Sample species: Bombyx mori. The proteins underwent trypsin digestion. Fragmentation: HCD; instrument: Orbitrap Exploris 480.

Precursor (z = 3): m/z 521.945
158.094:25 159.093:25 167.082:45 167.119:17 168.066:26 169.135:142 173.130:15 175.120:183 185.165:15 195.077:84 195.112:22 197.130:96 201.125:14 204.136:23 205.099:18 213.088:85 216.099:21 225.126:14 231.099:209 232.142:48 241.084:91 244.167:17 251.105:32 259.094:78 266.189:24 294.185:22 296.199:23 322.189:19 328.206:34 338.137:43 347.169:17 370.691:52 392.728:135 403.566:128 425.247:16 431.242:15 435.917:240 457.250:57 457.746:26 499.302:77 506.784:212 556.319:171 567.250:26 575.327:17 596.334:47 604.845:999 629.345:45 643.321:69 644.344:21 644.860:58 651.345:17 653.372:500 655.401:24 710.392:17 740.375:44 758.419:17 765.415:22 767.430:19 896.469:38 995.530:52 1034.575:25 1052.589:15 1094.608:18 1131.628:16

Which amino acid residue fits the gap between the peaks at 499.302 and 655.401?
Between the peaks lies a gap of 156.099, matching arginine (R), for which the residue mass is 156.101.

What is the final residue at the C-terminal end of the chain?
R, that is, arginine.

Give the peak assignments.
y1 (175.120) | y4 (499.302) | y5 (655.401) | y5^2 (328.206) | y6^2 (392.728) | y7^2 (457.250) | y8^2 (506.784) | y9^2 (556.319) | y10^2 (604.845) | y10^3 (403.566) | y11^2 (653.372) | y11^3 (435.917) | b2 (259.094) | b6 (651.345) | y1-NH3 (158.094) | y7-NH3 (896.469) | y8-NH3 (995.530) | y9-NH3 (1094.608) | y10-NH3^2 (596.334) | y11-NH3^2 (644.860) | b2-H2O (241.084) | b3-H2O (338.137) | a2 (231.099) | internal PP-CO (167.119) | internal PV-CO (169.135) | internal PP (195.112) | internal PV (197.130) | internal PPV (294.185) | internal PVV (296.199) | internal PVVEER (710.392)

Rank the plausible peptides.
* EEPPVVEERPVQR - 0.99